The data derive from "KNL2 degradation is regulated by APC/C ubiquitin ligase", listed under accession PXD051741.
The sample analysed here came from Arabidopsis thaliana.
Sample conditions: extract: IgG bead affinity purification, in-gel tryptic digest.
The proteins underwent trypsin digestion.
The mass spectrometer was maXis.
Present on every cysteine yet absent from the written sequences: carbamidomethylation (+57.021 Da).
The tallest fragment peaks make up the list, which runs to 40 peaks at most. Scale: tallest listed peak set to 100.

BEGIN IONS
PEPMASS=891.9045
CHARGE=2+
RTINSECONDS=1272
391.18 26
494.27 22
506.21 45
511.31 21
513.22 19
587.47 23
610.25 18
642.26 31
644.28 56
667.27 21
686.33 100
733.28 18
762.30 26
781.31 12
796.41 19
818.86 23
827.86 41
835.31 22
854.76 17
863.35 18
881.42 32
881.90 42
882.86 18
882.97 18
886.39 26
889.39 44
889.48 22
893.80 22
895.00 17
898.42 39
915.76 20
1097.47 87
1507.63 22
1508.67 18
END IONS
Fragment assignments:
391.18,y3 +DEK
506.21,y4 +D
1097.47,y9
827.86,y14^2
686.33,b6
898.42,b8 +PD
1507.63,b13
818.86,b14^2 +E
762.30,y13-H2O^2
Sequences that fit:
1. KLAEEDPDEIHDDEK, 99%
Calculated mass: 1781.7956 Da
Backbone bonds with an ion: 7 of 14
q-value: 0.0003
Measured neutral mass: 1781.794 Da
Residues whose order the peaks leave open: L2-D6, P7-D8, E9-H11